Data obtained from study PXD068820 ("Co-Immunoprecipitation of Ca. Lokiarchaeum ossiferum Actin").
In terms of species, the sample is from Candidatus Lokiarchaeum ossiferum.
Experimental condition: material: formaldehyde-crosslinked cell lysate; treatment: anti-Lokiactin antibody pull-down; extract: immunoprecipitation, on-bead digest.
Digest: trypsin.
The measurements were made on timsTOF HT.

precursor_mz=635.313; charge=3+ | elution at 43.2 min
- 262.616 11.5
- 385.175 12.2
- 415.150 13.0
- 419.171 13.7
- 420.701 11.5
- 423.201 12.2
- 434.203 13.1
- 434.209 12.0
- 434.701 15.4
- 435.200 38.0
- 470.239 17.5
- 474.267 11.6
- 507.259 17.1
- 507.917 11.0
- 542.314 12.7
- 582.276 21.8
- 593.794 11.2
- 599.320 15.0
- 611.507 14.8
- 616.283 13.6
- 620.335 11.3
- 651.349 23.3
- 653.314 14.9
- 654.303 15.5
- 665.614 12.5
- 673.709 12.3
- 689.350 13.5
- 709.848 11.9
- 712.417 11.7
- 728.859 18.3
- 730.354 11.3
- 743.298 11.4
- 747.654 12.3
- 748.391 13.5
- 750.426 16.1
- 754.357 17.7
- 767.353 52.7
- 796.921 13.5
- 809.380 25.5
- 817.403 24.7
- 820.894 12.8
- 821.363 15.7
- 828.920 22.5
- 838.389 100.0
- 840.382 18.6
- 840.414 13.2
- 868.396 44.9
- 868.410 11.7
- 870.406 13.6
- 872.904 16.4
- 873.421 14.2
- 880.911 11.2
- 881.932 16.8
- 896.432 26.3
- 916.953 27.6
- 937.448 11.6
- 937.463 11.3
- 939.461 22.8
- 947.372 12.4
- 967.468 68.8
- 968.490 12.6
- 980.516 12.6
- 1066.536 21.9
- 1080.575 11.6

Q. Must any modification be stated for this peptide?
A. Yes. Reportable: carbamidomethylation on C16.

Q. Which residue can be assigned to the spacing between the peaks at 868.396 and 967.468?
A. The step is 99.072; valine (V) has residue mass 99.068 and matches it.

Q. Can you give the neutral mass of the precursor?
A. The expression (m/z − 1.00728) × 3 evaluates to 1902.917 Da.

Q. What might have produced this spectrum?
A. AAELTHMNVVANAFQC[Carbamidomethyl]K [almost certain]

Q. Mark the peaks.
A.
y7 838.389
b9 967.468
y6 767.353
b8 868.396
y3 435.200
y16(2+) 916.953
b10 1066.536
y4 582.276
b7 754.357
y15-NH3(2+) 872.904
y7-NH3 821.363
b8(2+) 434.701
y5 653.314
b16-H2O(2+) 870.406
y12(2+) 709.848
y8 937.463